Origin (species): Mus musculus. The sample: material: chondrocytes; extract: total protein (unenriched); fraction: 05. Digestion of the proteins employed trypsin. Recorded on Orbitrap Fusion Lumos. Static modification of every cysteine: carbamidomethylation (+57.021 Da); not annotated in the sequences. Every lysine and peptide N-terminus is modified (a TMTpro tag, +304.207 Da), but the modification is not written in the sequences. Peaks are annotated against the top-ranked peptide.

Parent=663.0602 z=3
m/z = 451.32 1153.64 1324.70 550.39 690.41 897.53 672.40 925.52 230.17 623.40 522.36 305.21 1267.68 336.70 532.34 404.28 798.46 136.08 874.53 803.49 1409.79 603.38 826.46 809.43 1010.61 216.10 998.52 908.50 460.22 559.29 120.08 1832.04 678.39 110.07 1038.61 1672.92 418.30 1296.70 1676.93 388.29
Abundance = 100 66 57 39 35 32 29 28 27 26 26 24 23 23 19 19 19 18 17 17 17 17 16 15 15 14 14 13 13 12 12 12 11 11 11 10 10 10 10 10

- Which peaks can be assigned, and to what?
  120.08: imm. F
305.21: cleaved tag
451.32: y1+
550.39: y2+
678.39: b3-NH3+
798.46: a4+
809.43: b4-NH3+
826.46: b4+
897.53: a5+
908.50: b5-NH3+
925.52: b5+
1010.61: a6+
1038.61: b6+
1153.64: b7+
1267.68: b8+
1296.70: a9+
1324.70: b9+

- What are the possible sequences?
  RFSMVIDNGIVK
Confidence: 0.99
Could also be: none

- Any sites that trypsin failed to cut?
  1 found, after R1.

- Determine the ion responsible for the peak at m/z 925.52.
  m/z 925.52 corresponds to b5+, i.e. the first 5 residues (RFSMV), charge 1+.

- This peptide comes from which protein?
  Peroxiredoxin-5, mitochondrial (Prdx5, P99029), residues 176 to 187.